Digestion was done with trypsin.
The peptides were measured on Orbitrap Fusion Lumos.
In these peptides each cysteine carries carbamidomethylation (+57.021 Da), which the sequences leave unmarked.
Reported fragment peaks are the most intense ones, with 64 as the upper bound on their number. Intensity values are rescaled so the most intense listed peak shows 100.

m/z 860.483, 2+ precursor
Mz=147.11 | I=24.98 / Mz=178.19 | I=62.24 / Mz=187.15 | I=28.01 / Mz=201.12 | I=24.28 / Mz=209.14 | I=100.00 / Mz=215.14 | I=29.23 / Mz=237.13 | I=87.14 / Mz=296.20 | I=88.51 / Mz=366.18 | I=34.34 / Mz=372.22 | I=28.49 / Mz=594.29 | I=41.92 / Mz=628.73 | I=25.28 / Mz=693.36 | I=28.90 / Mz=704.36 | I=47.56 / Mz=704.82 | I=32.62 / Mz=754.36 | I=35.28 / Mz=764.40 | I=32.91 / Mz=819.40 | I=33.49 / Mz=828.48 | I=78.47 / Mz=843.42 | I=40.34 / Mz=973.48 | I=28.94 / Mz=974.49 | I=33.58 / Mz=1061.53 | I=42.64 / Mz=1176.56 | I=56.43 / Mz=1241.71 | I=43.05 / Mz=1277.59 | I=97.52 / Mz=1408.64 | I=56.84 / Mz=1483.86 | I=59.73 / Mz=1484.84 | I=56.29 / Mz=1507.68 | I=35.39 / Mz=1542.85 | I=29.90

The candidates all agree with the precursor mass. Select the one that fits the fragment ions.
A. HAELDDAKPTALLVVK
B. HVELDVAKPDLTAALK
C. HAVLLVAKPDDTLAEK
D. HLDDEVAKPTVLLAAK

B

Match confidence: firm, 99%
Fragment ions:
147.11,y1+
209.14,a2+
237.13,b2+
366.18,b3+
594.29,b5+
693.36,b6+
764.40,b7+
828.48,y8+
1241.71,y12+
1483.86,y14+